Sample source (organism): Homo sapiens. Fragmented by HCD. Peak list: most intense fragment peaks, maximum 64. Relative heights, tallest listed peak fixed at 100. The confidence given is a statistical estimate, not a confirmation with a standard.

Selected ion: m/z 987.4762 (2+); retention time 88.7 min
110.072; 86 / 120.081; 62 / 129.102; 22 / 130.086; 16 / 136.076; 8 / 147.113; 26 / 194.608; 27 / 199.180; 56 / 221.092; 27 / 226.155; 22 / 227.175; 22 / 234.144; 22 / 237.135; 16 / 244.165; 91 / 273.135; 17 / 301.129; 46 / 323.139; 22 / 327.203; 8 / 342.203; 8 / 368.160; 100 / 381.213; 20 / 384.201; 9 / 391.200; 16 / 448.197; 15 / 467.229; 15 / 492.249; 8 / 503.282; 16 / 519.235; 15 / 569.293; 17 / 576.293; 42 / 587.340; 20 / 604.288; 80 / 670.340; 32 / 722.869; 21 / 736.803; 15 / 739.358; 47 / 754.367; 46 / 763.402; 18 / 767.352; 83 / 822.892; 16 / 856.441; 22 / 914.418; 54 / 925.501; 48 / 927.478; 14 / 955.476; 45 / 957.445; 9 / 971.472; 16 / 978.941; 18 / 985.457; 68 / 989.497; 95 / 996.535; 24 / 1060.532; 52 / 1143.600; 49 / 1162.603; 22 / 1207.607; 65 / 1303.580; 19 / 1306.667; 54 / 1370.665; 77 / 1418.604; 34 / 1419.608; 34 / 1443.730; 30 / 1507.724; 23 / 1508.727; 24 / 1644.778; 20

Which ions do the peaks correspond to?
147.113 y1 +K, 244.165 y2 +P, 391.200 y3 +M(+15.99), 492.249 y4 +T, 763.402 y7 +GLT, 989.497 y9 +PE, 1060.532 y10 +A, 1207.607 y11 +F, 1370.665 y12 +Y, 1507.724 y13 +H, 754.367 y13^2, 221.092 b2 +GY, 368.160 b3 +F, 467.229 b4 +V, 604.288 b5 +H, 767.352 b6 +Y, 914.418 b7 +F, 985.457 b8 +A, 129.102 y1-H2O, 130.086 y1-NH3, 226.155 y2-H2O, 327.203 y3-CH4SO, 925.501 y9-CH4SO, 996.535 y10-CH4SO, 1143.600 y11-CH4SO, 1306.667 y12-CH4SO, 1443.730 y13-CH4SO, 576.293 a5, 739.358 a6, 955.476 precursor-CH4SO^2, 237.135 internal-VH, 273.135 internal-HY-CO, 301.129 internal-HY, 384.201 internal-FVH, 448.197 internal-HYF, 519.235 internal-HYFA, 110.072 imm H, 120.081 imm F, 136.076 imm Y, 1508.727 y13 iso1

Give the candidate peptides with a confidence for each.
GYFVHYFAPEGLTTM(+15.99)PK 99%

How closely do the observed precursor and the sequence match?
Calculated m/z: 987.4769; error: -0.7 ppm.

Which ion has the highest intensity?
The peak at m/z 368.160 is assigned to b3, which represents the first 3 residues (GYF), charge 1+.

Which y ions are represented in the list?
y1, y2, y3, y4, y7, y9, y10, y11, y12 and y13.

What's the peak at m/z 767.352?
m/z 767.352 represents b6, namely the first 6 residues (GYFVHY), charge 1+.